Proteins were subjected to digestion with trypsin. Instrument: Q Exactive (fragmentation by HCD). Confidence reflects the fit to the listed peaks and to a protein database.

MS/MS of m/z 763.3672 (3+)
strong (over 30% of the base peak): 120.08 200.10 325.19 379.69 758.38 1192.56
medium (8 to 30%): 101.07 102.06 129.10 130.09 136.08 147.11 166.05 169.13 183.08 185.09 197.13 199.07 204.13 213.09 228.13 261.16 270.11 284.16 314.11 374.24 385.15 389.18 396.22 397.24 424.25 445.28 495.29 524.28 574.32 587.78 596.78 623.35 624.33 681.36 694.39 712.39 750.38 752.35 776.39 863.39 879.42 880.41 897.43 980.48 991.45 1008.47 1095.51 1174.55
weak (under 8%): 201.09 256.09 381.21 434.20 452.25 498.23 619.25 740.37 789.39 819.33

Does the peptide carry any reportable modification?
Yes. Reportable: oxidation on W16.

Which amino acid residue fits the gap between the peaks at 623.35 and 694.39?
The gap is 71.04, which matches alanine (A), residue mass 71.04.

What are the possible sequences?
AQPVQVAEGSEPDGFW(ox)EALGGK
ID confidence: probable

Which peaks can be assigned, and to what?
y1 +K: 147.11
y2 +G: 204.13
y3 +G: 261.16
y4 +L: 374.24
y5 +A: 445.28
y6 +E: 574.32
y7 +W(ox): 776.39
y9 +GF: 980.48
y10 +D: 1095.51
y11 +P: 1192.56
y11(2+): 596.78
b2 +AQ: 200.10
b4 +PV: 396.22
b5 +Q: 524.28
b6 +V: 623.35
b7 +A: 694.39
y1-H2O: 129.10
y1-NH3: 130.09
y7-H2O: 758.38
y7-H2O(2+): 379.69
y11-H2O: 1174.55
y11-H2O(2+): 587.78
b2-NH3: 183.08
internal PV-CO: 169.13
internal PD-CO: 185.09
internal PV: 197.13
internal AE: 201.09
internal PD: 213.09
internal VQ: 228.13
internal PDG: 270.11
internal QPV: 325.19
internal PVQV: 424.25
internal PVQVA: 495.29
internal PDGFW(ox): 619.25
internal PVQVAE: 624.33
immonium Q: 101.07
immonium E: 102.06
immonium F: 120.08

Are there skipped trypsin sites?
Missed sites: 0.